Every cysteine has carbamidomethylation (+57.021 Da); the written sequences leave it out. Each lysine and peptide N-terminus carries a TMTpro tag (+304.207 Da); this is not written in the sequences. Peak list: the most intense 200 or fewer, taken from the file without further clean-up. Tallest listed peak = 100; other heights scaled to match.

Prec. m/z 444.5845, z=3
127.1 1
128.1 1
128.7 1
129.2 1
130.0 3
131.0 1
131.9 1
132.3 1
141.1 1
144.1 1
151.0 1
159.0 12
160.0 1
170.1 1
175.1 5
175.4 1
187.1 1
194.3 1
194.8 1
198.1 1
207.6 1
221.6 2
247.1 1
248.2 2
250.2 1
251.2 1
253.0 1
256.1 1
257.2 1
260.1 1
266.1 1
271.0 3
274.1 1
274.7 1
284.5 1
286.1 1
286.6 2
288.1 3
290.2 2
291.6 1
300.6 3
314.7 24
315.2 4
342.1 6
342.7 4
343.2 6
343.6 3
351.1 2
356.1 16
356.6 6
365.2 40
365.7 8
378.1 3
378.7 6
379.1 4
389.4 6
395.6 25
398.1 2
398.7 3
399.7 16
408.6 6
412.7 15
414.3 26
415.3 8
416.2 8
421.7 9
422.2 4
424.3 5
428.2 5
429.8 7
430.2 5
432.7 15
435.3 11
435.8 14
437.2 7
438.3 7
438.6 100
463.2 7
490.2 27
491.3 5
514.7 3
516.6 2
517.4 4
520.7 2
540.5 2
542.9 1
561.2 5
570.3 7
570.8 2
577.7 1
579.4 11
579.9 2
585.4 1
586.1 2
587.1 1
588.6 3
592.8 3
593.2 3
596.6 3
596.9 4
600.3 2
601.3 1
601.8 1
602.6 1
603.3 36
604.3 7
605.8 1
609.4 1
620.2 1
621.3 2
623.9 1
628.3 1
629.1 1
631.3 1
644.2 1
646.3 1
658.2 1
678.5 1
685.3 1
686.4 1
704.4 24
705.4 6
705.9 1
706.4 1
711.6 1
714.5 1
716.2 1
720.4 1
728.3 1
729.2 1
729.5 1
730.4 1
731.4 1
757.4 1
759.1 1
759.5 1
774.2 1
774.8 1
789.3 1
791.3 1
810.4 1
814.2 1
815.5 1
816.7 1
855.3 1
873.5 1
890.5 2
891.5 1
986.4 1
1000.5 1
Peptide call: HWTLTVDR (very strong)
Modified residues: only the fixed ones
Formula: C54[13C]7H95N15[15N]2O16
Calculated mass: 1330.7318 Da
Backbone bonds with an ion: 6 of 7
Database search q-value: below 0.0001
From protein: Aminopeptidase N (KY5_1979c, A0A291Q691)
Organism: Streptomyces formicae
Measured neutral mass: 1330.732 Da
Residues the ladder does not order: V6-D7
What each peak is:
Imm-W	159.0
y1	175.1
b2++	314.7
b3++	365.2
y3	389.4
b4-H2O++	412.7
a1	414.3
b4++	421.7
p-H2O+++	438.6
y4	490.2
y4 isotope	491.3
b7++	579.4
y5	603.3
y5 isotope	604.3
y6	704.4
y6 isotope	705.4
y7	890.5
y7 isotope	891.5

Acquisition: Sample organism: Streptomyces formicae. Experimental condition: material: whole-cell biomass; medium: SFM agar; time: 5 days growth. Protease used: trypsin. Fragmentation by CID; spectra measured on Orbitrap Eclipse. The fragment scans are low resolution (about ±0.5 m/z).